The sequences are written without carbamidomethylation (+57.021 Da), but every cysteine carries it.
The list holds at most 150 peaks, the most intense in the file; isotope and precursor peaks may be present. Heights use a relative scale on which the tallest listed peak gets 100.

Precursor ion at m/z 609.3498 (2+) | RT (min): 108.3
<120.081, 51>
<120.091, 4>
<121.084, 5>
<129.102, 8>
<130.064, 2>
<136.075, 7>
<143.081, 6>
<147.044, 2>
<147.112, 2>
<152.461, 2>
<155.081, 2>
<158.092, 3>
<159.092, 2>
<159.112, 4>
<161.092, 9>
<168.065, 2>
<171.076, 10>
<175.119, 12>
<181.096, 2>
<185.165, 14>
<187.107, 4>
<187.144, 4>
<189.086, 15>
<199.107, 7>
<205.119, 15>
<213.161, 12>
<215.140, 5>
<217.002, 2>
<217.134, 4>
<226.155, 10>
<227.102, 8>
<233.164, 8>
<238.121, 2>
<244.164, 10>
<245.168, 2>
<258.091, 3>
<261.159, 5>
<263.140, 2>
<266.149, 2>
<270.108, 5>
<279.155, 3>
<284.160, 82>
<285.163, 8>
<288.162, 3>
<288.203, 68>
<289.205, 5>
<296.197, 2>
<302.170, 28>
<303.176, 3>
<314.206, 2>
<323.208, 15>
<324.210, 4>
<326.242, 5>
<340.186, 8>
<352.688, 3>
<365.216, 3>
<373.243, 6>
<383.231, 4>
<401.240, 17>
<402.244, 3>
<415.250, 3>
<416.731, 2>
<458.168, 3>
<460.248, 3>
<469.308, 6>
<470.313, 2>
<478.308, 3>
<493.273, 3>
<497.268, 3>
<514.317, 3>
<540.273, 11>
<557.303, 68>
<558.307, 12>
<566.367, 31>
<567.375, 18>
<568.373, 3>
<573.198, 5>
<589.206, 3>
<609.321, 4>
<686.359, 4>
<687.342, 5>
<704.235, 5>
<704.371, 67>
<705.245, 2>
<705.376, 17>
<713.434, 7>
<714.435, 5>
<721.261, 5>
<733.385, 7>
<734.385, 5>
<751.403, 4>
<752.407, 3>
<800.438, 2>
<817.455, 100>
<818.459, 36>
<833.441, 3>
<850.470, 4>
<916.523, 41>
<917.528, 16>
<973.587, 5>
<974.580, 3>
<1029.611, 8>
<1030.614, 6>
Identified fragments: 120.081 = Imm-F, 121.084 = Imm-F isotope, 155.081 = int. PG, 158.092 = y1-NH3, 161.092 = a2, 171.076 = b2-H2O, 175.119 = y1, 185.165 = int. LV-CO, 187.144 = int. TL-CO, 189.086 = b2, 213.161 = int. LV, 215.140 = int. TL, 233.164 = int. LF-CO, 261.159 = int. LF, 270.108 = int. PGD, 279.155 = y5++, 284.160 = b3-H2O, 285.163 = b3-H2O isotope, 288.203 = y2, 289.205 = y2 isotope, 296.197 = int. TLV-H2O, 302.170 = b3, 303.176 = b3 isotope, 314.206 = int. TLV, 326.242 = int. LVL, 352.688 = y6++, 373.243 = a4, 383.231 = b4-H2O, 401.240 = b4, 402.244 = b4 isotope, 460.248 = y4, 514.317 = b5, 540.273 = y5-NH3, 557.303 = y5, 558.307 = y5 isotope, 686.359 = y6-H2O, 687.342 = y6-NH3, 704.371 = y6, 705.376 = y6 isotope, 800.438 = y7-NH3, 817.455 = y7, 818.459 = y7 isotope, 916.523 = y8, 917.528 = y8 isotope, 1029.611 = y9, 1030.614 = y9 isotope
Sequence: STLVLFPGDLR
Confidence: 99%
Calculated monoisotopic mass: 1216.6816 Da; Precursor error: +2.9 ppm; Share of listed intensity explained: 73%; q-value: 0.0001; Protein: Matrix metalloproteinase-9 (MMP9, P14780); Position in protein: 26-36; Protein's organism: Homo sapiens; Observed mass: 1216.685 Da; Peptide ends: one end was not made by the enzyme; Stretches of unproven order: S1-T2, G8-D9

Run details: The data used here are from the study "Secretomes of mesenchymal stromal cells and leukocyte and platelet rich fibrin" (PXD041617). This one is from Homo sapiens. Conditions of this sample: material: L-PRF conditioned medium; extract: conditioned medium, 3 kDa ultrafiltration. Enzyme used for proteolysis: trypsin. Spectra were acquired by HCD fragmentation; the instrument was LTQ Orbitrap Elite.